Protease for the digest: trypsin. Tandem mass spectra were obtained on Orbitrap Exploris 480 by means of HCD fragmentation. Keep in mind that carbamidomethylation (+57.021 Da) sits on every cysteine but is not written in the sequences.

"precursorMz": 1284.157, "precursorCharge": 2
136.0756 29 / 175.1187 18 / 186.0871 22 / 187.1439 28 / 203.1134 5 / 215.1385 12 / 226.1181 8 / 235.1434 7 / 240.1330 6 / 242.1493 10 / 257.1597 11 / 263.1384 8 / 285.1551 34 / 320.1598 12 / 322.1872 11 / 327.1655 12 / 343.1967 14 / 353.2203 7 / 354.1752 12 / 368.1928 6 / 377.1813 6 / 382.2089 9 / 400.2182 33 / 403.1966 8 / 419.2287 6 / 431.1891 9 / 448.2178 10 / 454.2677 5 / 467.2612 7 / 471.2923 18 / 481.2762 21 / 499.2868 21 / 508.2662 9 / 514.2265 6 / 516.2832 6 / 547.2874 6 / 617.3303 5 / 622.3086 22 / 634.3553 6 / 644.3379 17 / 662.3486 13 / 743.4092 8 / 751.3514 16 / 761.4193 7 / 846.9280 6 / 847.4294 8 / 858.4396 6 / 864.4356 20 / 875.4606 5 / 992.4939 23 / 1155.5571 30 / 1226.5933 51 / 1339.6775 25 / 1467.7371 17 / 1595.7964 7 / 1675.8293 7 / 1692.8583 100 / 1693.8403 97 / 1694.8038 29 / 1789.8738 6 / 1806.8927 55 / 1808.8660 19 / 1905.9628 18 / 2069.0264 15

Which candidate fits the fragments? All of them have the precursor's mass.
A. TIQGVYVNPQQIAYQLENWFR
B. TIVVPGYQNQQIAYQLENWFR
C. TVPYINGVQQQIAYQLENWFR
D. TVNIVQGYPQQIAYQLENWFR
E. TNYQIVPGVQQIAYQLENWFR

Final answer: A, TIQGVYVNPQQIAYQLENWFR. Totals of matched b and y ions: 24 for A, 13 for B, 12 for C, 15 for D and 12 for E.

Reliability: very strong, 99%
Fragment annotation: {"136.0756": "immonium Y", "175.1187": "y1", "186.0871": "QG internal", "187.1439": "a2", "215.1385": "b2", "226.1181": "PQ internal", "235.1434": "VY-CO internal", "242.1493": "IQ internal", "263.1384": "VY internal", "285.1551": "QGV internal", "320.1598": "GVY internal", "322.1872": "y2", "343.1967": "b3", "354.1752": "PQQ internal", "377.1813": "YVN internal", "382.2089": "b4-H2O", "400.2182": "b4", "419.2287": "GVYV internal", "448.2178": "QGVY internal", "467.2612": "PQQI internal", "471.2923": "a5", "481.2762": "b5-H2O", "499.2868": "b5", "508.2662": "y3", "622.3086": "y4", "634.3553": "a6", "644.3379": "b6-H2O", "662.3486": "b6", "743.4092": "b7-H2O", "751.3514": "y5", "761.4193": "b7", "846.9280": "y13²⁺", "847.4294": "y13²⁺ iso1", "858.4396": "b8-NH3", "864.4356": "y6", "875.4606": "b8", "992.4939": "y7", "1155.5571": "y8", "1226.5933": "y9", "1339.6775": "y10", "1467.7371": "y11", "1595.7964": "y12", "1675.8293": "y13-NH3", "1692.8583": "y13", "1789.8738": "y14-NH3", "1806.8927": "y14", "1905.9628": "y15", "2069.0264": "y16"}